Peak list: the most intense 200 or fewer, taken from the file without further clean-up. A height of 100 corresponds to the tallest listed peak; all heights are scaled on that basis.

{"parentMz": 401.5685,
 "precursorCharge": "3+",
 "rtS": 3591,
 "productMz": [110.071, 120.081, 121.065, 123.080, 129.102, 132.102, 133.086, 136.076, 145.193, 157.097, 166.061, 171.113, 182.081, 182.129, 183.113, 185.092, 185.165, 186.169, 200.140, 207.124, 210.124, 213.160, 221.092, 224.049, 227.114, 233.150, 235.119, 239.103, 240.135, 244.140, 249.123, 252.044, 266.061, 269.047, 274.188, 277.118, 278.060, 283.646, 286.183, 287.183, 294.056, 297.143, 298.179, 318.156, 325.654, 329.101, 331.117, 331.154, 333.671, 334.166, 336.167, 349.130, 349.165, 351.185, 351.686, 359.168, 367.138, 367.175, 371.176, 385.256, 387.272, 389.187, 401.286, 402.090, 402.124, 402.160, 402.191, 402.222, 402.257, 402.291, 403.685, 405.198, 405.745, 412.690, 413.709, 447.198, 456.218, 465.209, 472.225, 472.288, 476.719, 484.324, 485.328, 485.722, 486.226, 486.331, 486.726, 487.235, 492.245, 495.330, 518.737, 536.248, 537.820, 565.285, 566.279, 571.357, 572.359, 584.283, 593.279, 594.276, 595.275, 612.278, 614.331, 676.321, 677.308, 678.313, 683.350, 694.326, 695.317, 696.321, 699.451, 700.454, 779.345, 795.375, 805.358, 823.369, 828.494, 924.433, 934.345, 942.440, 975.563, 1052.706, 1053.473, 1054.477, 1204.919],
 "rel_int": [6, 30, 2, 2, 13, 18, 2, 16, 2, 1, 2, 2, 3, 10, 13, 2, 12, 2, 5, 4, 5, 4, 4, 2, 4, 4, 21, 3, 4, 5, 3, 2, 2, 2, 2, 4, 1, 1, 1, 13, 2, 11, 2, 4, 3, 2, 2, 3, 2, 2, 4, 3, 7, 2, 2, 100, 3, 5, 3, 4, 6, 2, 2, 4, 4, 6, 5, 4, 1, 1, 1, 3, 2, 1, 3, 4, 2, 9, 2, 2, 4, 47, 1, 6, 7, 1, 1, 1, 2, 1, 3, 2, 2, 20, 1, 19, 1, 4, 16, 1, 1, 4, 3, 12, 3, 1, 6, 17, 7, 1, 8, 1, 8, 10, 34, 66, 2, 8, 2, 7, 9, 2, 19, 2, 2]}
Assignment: QVFEKSPLRV, almost certain, 99%
Mods: none
Molecular formula: C55H91N15O15
Calculated mass: 1201.6819 Da
Intensity explained: 17%
Source protein: Large ribosomal subunit protein eL20 (RPL18A, Q02543)
Residues: 66-75
Precursor neutral mass: 1201.684 Da
Interpreted peaks:
* 274.188 = y2 +RV
* 387.272 = y3 +L
* 484.324 = y4 +P
* 571.357 = y5 +S
* 286.183 = y5++
* 699.451 = y6 +K
* 828.494 = y7 +E
* 975.563 = y8 +F
* 537.820 = y9++ +V
* 405.745 = y7-H2O++
* 210.124 = b2-H2O
* 614.331 = b5-H2O
* 351.185 = b6-H2O++
* 200.140 = a2
* 120.081 = immonium F
* 485.328 = y4 isotope
* 486.331 = y4 2nd isotope
* 572.359 = y5 isotope
* 700.454 = y6 isotope

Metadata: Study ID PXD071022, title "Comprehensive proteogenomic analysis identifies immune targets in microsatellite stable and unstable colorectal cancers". The origin of the sample is Homo sapiens. Sample conditions: material: primary tumor tissue (colon); clinical group: colorectal adenocarcinoma; extract: HLA class I peptides (W6/32 immunoprecipitation). Digestion enzyme: none used. MS used: Orbitrap Ascend.